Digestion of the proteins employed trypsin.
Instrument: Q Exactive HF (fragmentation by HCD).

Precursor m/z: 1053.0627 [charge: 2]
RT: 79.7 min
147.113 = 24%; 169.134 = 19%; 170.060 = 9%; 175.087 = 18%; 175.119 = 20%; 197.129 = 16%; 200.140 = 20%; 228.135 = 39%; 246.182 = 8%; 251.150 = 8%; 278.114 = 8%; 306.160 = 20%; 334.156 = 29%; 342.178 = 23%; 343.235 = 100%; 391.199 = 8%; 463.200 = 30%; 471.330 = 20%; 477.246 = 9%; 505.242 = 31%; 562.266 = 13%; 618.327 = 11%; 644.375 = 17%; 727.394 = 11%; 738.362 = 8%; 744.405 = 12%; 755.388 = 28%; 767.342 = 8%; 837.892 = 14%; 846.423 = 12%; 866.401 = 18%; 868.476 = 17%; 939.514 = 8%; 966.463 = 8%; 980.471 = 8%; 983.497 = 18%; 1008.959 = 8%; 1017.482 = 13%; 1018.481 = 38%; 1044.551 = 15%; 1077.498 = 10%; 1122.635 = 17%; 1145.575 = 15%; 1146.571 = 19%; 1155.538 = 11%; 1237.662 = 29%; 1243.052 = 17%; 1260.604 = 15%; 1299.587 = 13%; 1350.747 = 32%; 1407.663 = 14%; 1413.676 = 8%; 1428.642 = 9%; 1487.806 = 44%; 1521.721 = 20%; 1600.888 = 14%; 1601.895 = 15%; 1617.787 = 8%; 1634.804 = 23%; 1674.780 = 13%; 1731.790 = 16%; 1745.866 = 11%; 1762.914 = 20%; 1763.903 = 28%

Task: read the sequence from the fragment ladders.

The precursor ion at m/z 1053.0627 carries charge 2+, so its neutral mass is 2104.111 Da.

We read the y series from the C-terminus, starting from water plus a proton (19.018):
y1 147.113: +128.095 = K
y2 246.182: +99.069 = V
y3 343.235: +97.053 = P
y4 471.330: +128.095 = K
y 1122.635: +651.305 = a stretch that the mass alone does not identify
y 1237.662: +115.027 = D
y 1350.747: +113.085 = L/I
y 1487.806: +137.059 = H
y 1600.888: +113.082 = L/I
How far from the last y ion to MH+? 504.23 = a stretch that the mass alone does not identify

b series read N-terminus first; origin at a proton (1.007):
b2 228.135: +227.128 = tentatively A + R, or L/I + N, or Q + V, order unknown
b3 342.178: +114.043 = N
b4 505.242: +163.064 = Y
b5 618.327: +113.085 = L/I
b6 755.388: +137.061 = H
b7 868.476: +113.088 = L/I
b8 983.497: +115.021 = D
b9 1146.571: +163.074 = Y
b10 1260.604: +114.033 = N
b11 1407.663: +147.059 = F
b12 1521.721: +114.058 = N
b13 1634.804: +113.083 = L/I

Sequence with mass gaps: [227.128 Da]NYLHLDYNFNLKPVK. Leu and Ile weigh the same, so both are written L.

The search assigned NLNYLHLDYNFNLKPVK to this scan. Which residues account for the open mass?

NL weighs 227.127, for the gap of 227.128.
The whole peptide comes to 2104.111 Da, against 2104.111 measured.

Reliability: confident
Peak assignments:
147.113: y1
246.182: y2
343.235: y3
471.330: y4
1122.635: y9
1237.662: y10
1350.747: y11
1487.806: y12
744.405: y12^2+
1600.888: y13
228.135: b2
342.178: b3
505.242: b4
618.327: b5
755.388: b6
868.476: b7
983.497: b8
1146.571: b9
1260.604: b10
1407.663: b11
1521.721: b12
1634.804: b13
738.362: b6-NH3
966.463: b8-NH3
1617.787: b13-NH3
1745.866: b14-NH3
200.140: a2
477.246: a4
727.394: a6
1044.551: p-NH3^2+
169.134: PV-CO internal
197.129: PV internal
251.150: LH internal
278.114: NY internal
391.199: LNY internal
1601.895: y13 13C